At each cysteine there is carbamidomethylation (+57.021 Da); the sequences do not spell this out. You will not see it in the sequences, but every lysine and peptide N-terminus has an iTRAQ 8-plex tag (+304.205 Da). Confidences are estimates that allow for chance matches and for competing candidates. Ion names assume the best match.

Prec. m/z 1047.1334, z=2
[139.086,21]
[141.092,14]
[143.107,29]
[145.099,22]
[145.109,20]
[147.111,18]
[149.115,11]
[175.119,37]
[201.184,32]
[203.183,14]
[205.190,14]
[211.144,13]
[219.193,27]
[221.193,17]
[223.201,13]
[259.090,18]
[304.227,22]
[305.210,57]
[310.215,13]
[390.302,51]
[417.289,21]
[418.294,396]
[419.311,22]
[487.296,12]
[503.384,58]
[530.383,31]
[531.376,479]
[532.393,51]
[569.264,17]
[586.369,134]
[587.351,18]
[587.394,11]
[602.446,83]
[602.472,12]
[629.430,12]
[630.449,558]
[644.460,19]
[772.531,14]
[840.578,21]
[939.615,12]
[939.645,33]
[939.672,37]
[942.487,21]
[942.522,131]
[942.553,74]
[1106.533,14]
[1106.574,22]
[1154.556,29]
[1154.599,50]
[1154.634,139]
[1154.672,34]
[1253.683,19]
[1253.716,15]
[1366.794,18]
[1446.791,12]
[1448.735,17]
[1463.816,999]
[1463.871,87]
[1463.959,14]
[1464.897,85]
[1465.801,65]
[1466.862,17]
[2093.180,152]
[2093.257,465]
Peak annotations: 175.119 y1 +R; 487.296 y4 +AQL; 586.369 y5 +V; 942.522 y8 +LQD; 1154.634 y10 +PD; 1253.683 y11 +V; 1366.794 y12 +L; 1463.816 y13 +P; 418.294 b1 +L; 531.376 b2 +L; 630.449 b3 +V; 840.578 b5 +PL; 939.645 b6 +V; 1446.791 y13-17; 390.302 a1; 503.384 a2; 602.446 a3; 2093.257 precursor; 211.144 internal PL; 305.210 tag ion
What it could be:
1. LLVPLVPDLQDVAQLR: very high
Calculated monoisotopic mass: 2092.2563 Da; Error: -1.9 ppm; Backbone bonds with an ion: 10 of 15; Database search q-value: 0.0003; Species: Felis catus; Residues whose order the peaks leave open: P7-D8, L9-D11, A13-L15

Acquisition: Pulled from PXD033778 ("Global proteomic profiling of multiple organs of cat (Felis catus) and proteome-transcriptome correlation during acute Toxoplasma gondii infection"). Taxonomy: Felis catus. Sample details: time: 7 days post-infection. Protease used: trypsin. Instrument | TripleTOF 5600.